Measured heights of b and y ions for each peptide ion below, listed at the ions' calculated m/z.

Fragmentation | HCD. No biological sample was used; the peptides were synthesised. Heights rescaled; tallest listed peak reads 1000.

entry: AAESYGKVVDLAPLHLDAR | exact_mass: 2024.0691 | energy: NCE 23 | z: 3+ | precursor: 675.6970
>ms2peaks
143.081  70 b2
246.156  710 y2
272.124  40 b3
306.167  90 y5^2
359.156  40 b4
361.183  20 y3
411.235  1000 y7^2
446.754  110 y8^2
474.267  90 y4
503.296  430 y9^2
510.753  170 b10^2
522.219  20 b5
560.809  30 y10^2
567.295  150 b11^2
602.814  140 b12^2
611.326  160 y5
651.340  30 b13^2
659.878  70 y12^2
707.336  30 b7
724.410  110 y6
752.436  200 y14^2
776.412  40 b15^2
806.404  30 b8
821.463  880 y7
832.954  30 b16^2
833.967  100 y15^2
877.483  120 y16^2
890.467  930 b17^2
892.500  100 y8
942.005  120 y17^2
1020.500  360 b10
1133.584  130 b11
1204.621  310 b12

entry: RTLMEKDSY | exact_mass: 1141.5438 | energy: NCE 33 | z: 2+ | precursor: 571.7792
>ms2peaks
182.081  560 y1
258.156  30 b2
269.113  440 y2
371.240  120 b3
380.213  30 b6^2
384.140  50 y3
437.726  1000 b7^2
481.242  770 b8^2
502.281  380 b4
512.235  140 y4
631.323  850 b5
641.278  70 y5
759.418  620 b6
772.318  30 y6
874.445  540 b7
961.477  70 b8
986.450  30 y8

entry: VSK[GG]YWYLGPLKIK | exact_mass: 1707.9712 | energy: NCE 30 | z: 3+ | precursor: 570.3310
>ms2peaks
147.113  60 y1
187.108  60 b2
260.197  70 y2
299.718  170 y5^2
328.229  200 y6^2
384.771  100 y7^2
388.292  90 y3
389.698  30 b5^2
429.246  30 b3
466.302  30 y8^2
471.229  40 b6^2
501.376  60 y4
559.342  30 y9^2
592.309  90 b4
598.429  330 y5
640.874  60 y10^2
655.450  1000 y6
761.943  100 y11^2
768.534  440 y7
778.388  180 b5
805.459  260 y12^2
931.598  140 y8
941.452  230 b6
1054.536  20 b7
1111.557  10 b8
1117.677  60 y9
1280.740  40 y10

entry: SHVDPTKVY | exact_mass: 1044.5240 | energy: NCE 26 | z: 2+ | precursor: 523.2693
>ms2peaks
182.081  150 y1
225.098  870 b2
281.150  310 y2
324.167  350 b3
383.198  160 b7^2
409.245  60 y3
432.732  1000 b8^2
439.194  520 b4
479.753  130 y8^2
510.292  10 y4
536.246  10 b5
607.345  380 y5
637.294  290 b6
722.372  240 y6
765.389  390 b7
821.440  350 y7
864.457  80 b8

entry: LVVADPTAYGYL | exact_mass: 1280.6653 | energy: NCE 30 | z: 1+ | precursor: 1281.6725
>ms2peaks
213.160  1000 b2
295.165  200 y2
312.228  550 b3
352.187  110 y3
383.265  210 b4
498.292  660 b5
515.250  190 y4
586.287  100 y5
595.345  60 b6
687.335  40 y6
696.393  240 b7
767.430  430 b8
784.388  990 y7
899.415  40 y8
930.493  160 b9
987.515  120 b10
1069.520  10 y10
1150.578  20 b11

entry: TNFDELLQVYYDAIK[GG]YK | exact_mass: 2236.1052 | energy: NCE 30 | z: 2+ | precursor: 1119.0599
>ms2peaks
147.113  50 y1
216.098  440 b2
310.176  210 y2
363.166  150 b3
478.193  210 b4
552.314  670 y3
607.236  350 b5
665.398  160 y4
720.320  420 b6
736.435  280 y5
833.404  270 b7
851.462  330 y6
961.463  130 b8
1014.525  430 y7
1060.531  160 b9
1177.589  1000 y8
1223.594  30 b10
1276.657  560 y9
1404.716  500 y10
1517.800  340 y11
1630.884  110 y12

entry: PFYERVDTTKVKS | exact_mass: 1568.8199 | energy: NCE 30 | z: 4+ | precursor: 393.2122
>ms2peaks
106.050  560 y1
231.158  40 y4^2
234.145  700 y2
245.128  310 b2
281.682  60 y5^2
332.205  180 y6^2
333.213  360 y3
347.171  120 b5^2
396.706  50 b6^2
408.192  50 b3
442.574  310 y11^3
446.235  80 b11^3
454.219  550 b7^2
461.308  290 y4
488.933  80 b12^3
491.596  290 y12^3
504.743  110 b8^2
517.304  110 y9^2
562.356  120 y5
581.825  680 y10^2
663.357  1000 y11^2
907.431  90 b7
1008.479  50 b8

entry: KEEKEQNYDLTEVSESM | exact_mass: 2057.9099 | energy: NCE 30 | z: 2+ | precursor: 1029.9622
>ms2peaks
150.058  280 y1
237.090  1000 y2
258.145  100 b2
366.133  120 y3
387.187  190 b3
453.165  210 y4
515.282  190 b4
552.233  170 y5
582.762  270 b9^2
639.304  180 b10^2
644.325  170 b5
689.828  280 b11^2
754.349  840 b12^2
772.384  280 b6
782.324  50 y7
803.883  600 b13^2
847.399  280 b14^2
886.427  250 b7
895.408  50 y8
911.921  270 b15^2
955.437  240 b16^2
1049.490  320 b8
1164.517  340 b9
1277.601  350 b10
1378.649  150 b11
1507.691  110 b12

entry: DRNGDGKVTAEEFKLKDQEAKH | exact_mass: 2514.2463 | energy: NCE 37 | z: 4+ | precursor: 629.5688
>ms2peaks
156.077  1000 y1
272.135  30 b2
284.172  50 y2
355.209  50 y3
372.175  40 b7^2
386.178  20 b3
421.709  230 b8^2
428.220  20 y7^2
443.200  70 b4
472.233  50 b9^2
484.251  20 y4
484.762  30 y8^2
507.752  20 b10^2
548.809  10 y9^2
558.227  400 b5
572.273  60 b11^2
612.310  50 y5
615.248  280 b6
622.343  40 y10^2
636.794  30 b12^2
686.865  30 y11^2
710.329  20 b13^2
727.337  90 y6
743.343  270 b7
744.701  20 b20^3
751.386  50 y12^2
774.376  20 b14^2
786.904  60 y13^2
787.400  70 b21^3
830.918  10 b15^2
837.428  120 y14^2
842.411  40 b8
855.432  80 y7
886.963  30 y15^2
943.459  20 b9
968.516  60 y8
1096.611  30 y9